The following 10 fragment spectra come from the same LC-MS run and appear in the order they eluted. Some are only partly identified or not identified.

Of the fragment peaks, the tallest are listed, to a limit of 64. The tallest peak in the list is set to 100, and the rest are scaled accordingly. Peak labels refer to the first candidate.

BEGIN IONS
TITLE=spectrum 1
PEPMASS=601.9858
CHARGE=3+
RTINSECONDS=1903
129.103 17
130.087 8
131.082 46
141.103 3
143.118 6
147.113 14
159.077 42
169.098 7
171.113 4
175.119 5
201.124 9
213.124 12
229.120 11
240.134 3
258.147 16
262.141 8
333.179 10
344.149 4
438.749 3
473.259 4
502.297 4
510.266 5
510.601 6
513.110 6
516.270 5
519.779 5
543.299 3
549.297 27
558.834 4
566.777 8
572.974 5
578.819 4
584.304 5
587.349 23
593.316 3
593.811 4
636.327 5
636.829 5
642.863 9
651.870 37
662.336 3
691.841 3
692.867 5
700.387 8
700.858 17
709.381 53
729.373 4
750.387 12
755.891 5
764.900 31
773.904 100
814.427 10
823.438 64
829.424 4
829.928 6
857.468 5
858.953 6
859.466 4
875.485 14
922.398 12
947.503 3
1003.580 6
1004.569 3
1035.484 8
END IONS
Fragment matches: {"129.10": "y1-18", "130.09": "y1-17", "131.08": "a2", "143.12": "AV-28 internal", "147.11": "y1", "159.08": "b2", "171.11": "AV internal", "201.12": "IS internal", "229.12": "VE internal", "240.13": "b3-18", "258.15": "b3", "262.14": "y2", "333.18": "y3", "344.15": "VED internal", "502.30": "y9^2", "516.27": "y14^3", "549.30": "y15^3", "558.83": "y10^2", "572.97": "y16^3", "587.35": "y11^2", "642.86": "y12-18^2", "651.87": "y12^2", "662.34": "y6", "709.38": "y13^2", "764.90": "y14-18^2", "773.90": "y14^2", "814.43": "y15-18^2", "823.44": "y15^2", "829.42": "b16^2", "829.93": "b16^2 13C", "857.47": "y8-18", "858.95": "y16^2", "875.49": "y8", "1003.58": "y9"}
Putative IDs:
- SAVEDEGLKGK(+28.03)ISEADK (probable, 85%)
Mods: dimethylation on K11 | Error: +5.2 ppm | Protein: Heat shock 70 kDa protein 1A (HSPA1A, P0DMV8) | Precursor neutral mass: 1802.936 Da

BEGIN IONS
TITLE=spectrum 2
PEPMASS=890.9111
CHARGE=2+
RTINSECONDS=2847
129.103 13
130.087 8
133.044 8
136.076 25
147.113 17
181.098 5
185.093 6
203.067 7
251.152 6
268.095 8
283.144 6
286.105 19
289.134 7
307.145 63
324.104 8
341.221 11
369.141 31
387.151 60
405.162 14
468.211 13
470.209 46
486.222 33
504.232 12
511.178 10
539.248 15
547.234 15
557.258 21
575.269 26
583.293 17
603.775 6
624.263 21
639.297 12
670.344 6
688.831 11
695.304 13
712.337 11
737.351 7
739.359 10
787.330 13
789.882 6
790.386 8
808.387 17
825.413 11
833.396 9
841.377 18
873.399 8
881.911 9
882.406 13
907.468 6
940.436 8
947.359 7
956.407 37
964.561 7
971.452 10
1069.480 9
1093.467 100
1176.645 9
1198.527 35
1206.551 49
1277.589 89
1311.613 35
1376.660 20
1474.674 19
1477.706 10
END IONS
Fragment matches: {"129.10": "y1-18", "130.09": "y1-17", "133.04": "imm. C(cam)", "136.08": "imm. Y", "147.11": "y1", "203.07": "b2", "251.15": "IH internal", "286.11": "b3-18", "289.13": "y2-18", "307.15": "y2", "324.10": "YC(+57.02) internal", "387.15": "b4-18", "405.16": "b4", "470.21": "y3", "486.22": "b5-18", "504.23": "b5", "511.18": "HDEE internal", "547.23": "y8^2", "557.26": "b6-18", "575.27": "b6", "583.29": "y4", "603.78": "y9^2", "639.30": "y10^2", "670.34": "b7-18", "688.83": "y11^2", "695.30": "y5-17", "712.34": "y5", "739.36": "y12^2", "789.88": "y13^2", "790.39": "y13^2 13C", "825.41": "b8", "833.40": "y14^2", "841.38": "y6", "881.91": "precursor-18^2", "882.41": "precursor-18^2 13C", "940.44": "b9", "956.41": "y7", "1069.48": "b10", "1093.47": "y8", "1198.53": "b11", "1206.55": "y9", "1277.59": "y10", "1311.61": "b12", "1376.66": "y11", "1474.67": "b13", "1477.71": "y12"}
Putative IDs:
- DSTTVAIHDEEIYC(+57.02)K (secure, 99%)
Mods: carbamidomethylation on C14 | Error: +5.1 ppm | Protein: Cysteine and glycine-rich protein 2 (CSRP2, Q16527) | Precursor neutral mass: 1779.808 Da

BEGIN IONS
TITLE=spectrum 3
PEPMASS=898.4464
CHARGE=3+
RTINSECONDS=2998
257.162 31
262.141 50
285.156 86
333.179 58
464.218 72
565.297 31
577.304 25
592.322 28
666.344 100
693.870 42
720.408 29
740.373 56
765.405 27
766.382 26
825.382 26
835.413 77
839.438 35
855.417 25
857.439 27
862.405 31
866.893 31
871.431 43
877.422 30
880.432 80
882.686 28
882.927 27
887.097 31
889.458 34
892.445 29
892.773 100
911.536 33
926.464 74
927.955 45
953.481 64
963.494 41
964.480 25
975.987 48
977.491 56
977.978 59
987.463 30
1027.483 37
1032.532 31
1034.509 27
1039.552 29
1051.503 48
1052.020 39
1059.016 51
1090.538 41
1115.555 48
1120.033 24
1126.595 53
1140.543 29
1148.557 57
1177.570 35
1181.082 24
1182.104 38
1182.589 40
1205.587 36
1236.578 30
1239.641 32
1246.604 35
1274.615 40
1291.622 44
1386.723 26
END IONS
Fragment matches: {"257.16": "a3", "262.14": "y2", "285.16": "b3", "333.18": "y3", "464.22": "y4", "577.30": "y5", "592.32": "b6", "720.41": "b7", "740.37": "y6", "839.44": "y7", "862.41": "b15-17^2", "892.45": "precursor-18^3", "892.77": "precursor-17^3", "927.96": "b16^2", "953.48": "y8", "977.49": "b17^2", "987.46": "y16^2", "1051.50": "y17^2", "1059.02": "b18^2", "1090.54": "y9", "1115.56": "b19^2", "1120.03": "y18^2", "1148.56": "y19^2", "1177.57": "y10", "1181.08": "b20^2", "1239.64": "b11", "1291.62": "y11"}
Putative IDs:
- GNILGHKLEYNYNSHNVYIMADK (secure, 99%)
Mods: none | Error: +3.9 ppm | Protein: Green fluorescent protein (GFP, P42212) | Precursor neutral mass: 2692.317 Da

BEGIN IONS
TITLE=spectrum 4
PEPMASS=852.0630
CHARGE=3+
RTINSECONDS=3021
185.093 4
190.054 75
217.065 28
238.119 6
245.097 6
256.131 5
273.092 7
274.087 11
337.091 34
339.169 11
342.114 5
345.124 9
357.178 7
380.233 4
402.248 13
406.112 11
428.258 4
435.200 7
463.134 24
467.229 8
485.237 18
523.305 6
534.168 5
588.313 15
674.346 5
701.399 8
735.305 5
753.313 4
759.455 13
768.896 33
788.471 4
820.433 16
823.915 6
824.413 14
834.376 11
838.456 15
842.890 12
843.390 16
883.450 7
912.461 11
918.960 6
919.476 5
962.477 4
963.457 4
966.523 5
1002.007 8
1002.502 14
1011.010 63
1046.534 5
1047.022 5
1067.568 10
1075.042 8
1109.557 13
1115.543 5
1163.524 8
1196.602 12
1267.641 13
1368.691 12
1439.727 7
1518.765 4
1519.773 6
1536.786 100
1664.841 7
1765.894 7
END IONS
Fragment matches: -
Putative IDs: none found
Precursor neutral mass: 2553.167 Da

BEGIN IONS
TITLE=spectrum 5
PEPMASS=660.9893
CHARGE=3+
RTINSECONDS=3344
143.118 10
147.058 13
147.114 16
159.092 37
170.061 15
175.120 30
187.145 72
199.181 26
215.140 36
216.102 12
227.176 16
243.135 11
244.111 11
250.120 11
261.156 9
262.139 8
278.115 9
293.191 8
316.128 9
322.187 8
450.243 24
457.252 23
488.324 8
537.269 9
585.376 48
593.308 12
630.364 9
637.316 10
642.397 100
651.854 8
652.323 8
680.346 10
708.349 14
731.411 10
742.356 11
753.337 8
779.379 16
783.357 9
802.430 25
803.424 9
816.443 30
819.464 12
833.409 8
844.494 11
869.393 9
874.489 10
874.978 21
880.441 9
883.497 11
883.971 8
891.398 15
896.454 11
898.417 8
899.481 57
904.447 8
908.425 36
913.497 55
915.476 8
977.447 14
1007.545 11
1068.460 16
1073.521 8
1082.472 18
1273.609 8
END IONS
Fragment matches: {"159.09": "imm. W", "175.12": "y1", "199.18": "LI-28 internal", "227.18": "LI internal", "293.19": "y5^2", "316.13": "b2", "322.19": "ALH internal", "450.24": "y8^2", "488.32": "y4", "537.27": "y9^2", "585.38": "y5", "637.32": "b5", "642.40": "y6", "708.35": "b6", "779.38": "b7", "802.43": "y7", "833.41": "y15^2", "880.44": "a8", "899.48": "y8", "908.43": "b8", "1073.52": "y9", "1082.47": "b9", "1273.61": "y11"}
Putative IDs:
- WEALHAAEC(+71.04)PC(+57.02)GPSLIR (probable, 90%)
Mods: propionamide on C9 and carbamidomethylation on C11 | Error: +5.8 ppm | Protein: Holocytochrome c-type synthase (HCCS, P53701) | Precursor neutral mass: 1979.946 Da

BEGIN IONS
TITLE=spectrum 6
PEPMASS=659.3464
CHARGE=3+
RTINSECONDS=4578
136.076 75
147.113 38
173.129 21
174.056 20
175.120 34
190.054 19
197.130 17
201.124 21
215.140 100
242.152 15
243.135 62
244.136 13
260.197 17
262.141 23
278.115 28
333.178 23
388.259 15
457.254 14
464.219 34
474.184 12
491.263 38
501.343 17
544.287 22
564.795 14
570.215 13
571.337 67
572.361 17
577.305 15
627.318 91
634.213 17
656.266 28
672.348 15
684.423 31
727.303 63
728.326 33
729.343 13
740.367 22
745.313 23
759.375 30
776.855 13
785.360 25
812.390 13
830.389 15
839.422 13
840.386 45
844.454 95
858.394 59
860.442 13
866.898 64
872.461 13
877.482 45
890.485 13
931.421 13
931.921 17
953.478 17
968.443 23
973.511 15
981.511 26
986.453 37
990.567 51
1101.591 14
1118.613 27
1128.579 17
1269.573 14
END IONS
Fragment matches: {"147.11": "y1", "260.20": "y2", "388.26": "y3", "501.34": "y4", "656.27": "b6-18", "727.30": "b7-18", "729.34": "b13-18^2", "745.31": "b7", "840.39": "b8-18", "858.39": "b8", "860.44": "y7-17", "877.48": "y7", "968.44": "b9-18", "986.45": "b9", "990.57": "y8", "1101.59": "y9-17", "1118.61": "y9"}
Putative IDs:
- ESGDREALQLW(+31.99)SALQLK (probable, 85%)
Mods: dioxidation on W11 | Error: +8.2 ppm | Protein: Ketosamine-3-kinase (FN3KRP, Q9HA64) | Precursor neutral mass: 1975.017 Da

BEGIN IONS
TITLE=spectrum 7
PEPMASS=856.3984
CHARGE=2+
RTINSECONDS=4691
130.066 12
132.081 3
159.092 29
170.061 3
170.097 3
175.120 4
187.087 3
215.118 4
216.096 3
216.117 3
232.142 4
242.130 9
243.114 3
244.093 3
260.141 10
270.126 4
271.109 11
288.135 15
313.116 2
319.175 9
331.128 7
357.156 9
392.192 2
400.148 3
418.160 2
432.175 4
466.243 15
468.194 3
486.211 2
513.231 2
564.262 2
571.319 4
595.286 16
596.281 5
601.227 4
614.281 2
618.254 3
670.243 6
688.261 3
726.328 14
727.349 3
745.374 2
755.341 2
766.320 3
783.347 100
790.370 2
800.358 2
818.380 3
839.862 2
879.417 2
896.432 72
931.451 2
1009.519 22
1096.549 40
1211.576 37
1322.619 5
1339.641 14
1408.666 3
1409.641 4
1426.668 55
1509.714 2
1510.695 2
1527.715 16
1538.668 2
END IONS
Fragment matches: -
Putative IDs: none found
Precursor neutral mass: 1710.782 Da

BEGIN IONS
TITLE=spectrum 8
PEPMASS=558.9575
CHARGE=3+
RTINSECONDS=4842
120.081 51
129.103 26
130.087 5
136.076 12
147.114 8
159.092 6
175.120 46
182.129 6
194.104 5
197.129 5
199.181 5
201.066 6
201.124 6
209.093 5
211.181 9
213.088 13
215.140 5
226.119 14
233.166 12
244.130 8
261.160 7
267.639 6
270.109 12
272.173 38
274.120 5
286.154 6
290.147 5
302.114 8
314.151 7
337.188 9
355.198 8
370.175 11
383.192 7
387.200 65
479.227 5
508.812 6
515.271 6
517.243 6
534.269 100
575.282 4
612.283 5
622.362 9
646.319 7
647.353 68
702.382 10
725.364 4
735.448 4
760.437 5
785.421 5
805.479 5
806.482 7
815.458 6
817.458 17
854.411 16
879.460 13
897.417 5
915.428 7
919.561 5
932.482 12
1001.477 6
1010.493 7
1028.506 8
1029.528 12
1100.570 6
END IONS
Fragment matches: {"120.08": "imm. F", "159.09": "imm. W", "175.12": "y1", "194.10": "y3^2", "213.09": "PD internal", "226.12": "b2-18", "233.17": "IF-28 internal", "244.13": "b2", "261.16": "IF internal", "267.64": "y4^2", "270.11": "PDG internal", "290.15": "y2", "370.18": "y3-17", "383.19": "PDGL internal", "387.20": "y3", "515.27": "y9^2", "517.24": "y4-17", "534.27": "y4", "575.28": "b4", "646.32": "b5", "647.35": "y5", "725.36": "b6-18", "760.44": "y6", "817.46": "y7", "897.42": "b8-18", "915.43": "b8", "932.48": "y8", "1010.49": "b9-18", "1028.51": "b9", "1029.53": "y9", "1100.57": "y10"}
Putative IDs:
- DKW(+31.99)LAPDGLIFPDR (probable, 85%)
Mods: dioxidation on W3 | Error: +5.6 ppm | Protein: Protein arginine N-methyltransferase 1 (PRMT1, Q99873) | Precursor neutral mass: 1673.851 Da

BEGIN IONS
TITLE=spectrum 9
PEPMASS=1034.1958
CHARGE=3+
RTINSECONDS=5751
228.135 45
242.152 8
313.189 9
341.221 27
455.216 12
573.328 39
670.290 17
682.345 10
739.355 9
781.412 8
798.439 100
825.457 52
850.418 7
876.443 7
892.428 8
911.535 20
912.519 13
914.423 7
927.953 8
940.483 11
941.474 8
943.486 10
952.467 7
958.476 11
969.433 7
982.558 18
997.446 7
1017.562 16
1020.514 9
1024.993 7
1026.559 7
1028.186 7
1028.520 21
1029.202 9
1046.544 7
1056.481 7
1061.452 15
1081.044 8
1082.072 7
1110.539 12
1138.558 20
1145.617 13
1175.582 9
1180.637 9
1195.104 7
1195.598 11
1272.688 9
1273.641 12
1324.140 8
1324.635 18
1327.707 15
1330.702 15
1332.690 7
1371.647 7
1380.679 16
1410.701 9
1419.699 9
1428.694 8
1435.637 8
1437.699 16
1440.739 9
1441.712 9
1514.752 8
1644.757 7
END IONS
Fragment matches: {"228.14": "b2", "341.22": "b3", "781.41": "b14^2", "825.46": "y7", "940.48": "y8", "1026.56": "b9", "1028.19": "precursor-18^3", "1028.52": "precursor-17^3", "1081.04": "b20^2", "1138.56": "b21^2", "1195.10": "y22^2", "1195.60": "y22^2 13C", "1324.14": "y24^2", "1324.64": "y24^2 13C", "1380.68": "y25^2", "1419.70": "b26-17^2", "1428.69": "y26-17^2"}
Putative IDs:
- NIILEEGKEILVGDVGQTVDDPYATFVK and a potassium ion in place of a proton (+37.956 Da), position not fixed by the fragments (uncertain, 40%)
Precursor neutral mass: 3099.566 Da

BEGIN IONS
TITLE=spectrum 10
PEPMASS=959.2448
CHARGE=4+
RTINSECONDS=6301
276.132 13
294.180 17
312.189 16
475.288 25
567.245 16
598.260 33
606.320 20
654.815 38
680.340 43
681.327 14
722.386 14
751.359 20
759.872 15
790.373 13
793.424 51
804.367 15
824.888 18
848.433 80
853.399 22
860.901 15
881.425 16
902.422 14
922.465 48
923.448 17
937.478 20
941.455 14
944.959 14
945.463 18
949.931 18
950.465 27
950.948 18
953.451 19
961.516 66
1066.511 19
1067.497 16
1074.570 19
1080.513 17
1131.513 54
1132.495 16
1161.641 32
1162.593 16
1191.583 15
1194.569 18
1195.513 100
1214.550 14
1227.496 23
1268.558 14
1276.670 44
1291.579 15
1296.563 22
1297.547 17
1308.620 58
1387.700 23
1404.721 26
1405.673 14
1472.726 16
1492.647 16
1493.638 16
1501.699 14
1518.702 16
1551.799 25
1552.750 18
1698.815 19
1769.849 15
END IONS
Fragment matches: -
Putative IDs: unassigned
Precursor neutral mass: 3832.950 Da

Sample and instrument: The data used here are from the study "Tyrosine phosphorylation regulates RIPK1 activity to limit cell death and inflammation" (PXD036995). The specimen is from Homo sapiens. Peptides were produced with trypsin as the protease. The instrument in this experiment was Orbitrap Fusion; ions were fragmented by HCD.